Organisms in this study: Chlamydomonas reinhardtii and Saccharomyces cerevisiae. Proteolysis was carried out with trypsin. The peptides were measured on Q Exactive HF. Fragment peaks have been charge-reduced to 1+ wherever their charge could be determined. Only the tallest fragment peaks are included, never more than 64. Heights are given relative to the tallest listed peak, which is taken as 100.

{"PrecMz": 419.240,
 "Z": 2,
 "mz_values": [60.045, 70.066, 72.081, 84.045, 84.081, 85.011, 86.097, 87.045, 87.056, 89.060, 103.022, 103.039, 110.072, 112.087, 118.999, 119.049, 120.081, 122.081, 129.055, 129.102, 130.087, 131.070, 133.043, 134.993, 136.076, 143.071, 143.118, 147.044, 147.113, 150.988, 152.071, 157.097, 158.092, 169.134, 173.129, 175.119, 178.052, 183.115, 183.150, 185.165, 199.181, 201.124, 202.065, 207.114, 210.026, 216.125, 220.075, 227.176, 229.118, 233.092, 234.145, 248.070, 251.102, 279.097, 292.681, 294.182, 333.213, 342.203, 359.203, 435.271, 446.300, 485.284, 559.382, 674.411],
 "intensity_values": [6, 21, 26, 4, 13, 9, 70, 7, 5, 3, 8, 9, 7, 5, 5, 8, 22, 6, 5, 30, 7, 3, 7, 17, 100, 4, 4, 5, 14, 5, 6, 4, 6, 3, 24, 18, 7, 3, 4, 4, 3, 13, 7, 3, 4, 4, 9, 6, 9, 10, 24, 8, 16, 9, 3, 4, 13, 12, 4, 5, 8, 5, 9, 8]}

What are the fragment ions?
136.076 [immonium Y], 86.097 [immonium L/I], 129.102 [y1-18], 72.081 [immonium V], 234.145 [y2], 251.102 [a2], 147.113 [y1], 84.081 [immonium K-17], 201.124 [internal DI-28], 333.213 [y3], 342.203 [internal DIL], 229.118 [internal DI], 559.382 [y5], 279.097 [b2], 674.411 [y6], 446.300 [y4], 130.087 [y1-17], 227.176 [internal IL], 60.045 [immonium S], 199.181 [internal IL-28]

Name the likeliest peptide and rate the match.
YDILVSK
ID confidence: almost certain
Not ruled out: none

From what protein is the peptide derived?
Importin alpha re-exporter (CSE1, P33307, Saccharomyces cerevisiae), residues 305 to 311.

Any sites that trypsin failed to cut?
Count: 0.

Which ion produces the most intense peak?
The signal at m/z 136.076 is annotated immonium Y: the immonium ion of tyrosine.

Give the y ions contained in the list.
y1, y2, y3, y4, y5 and y6.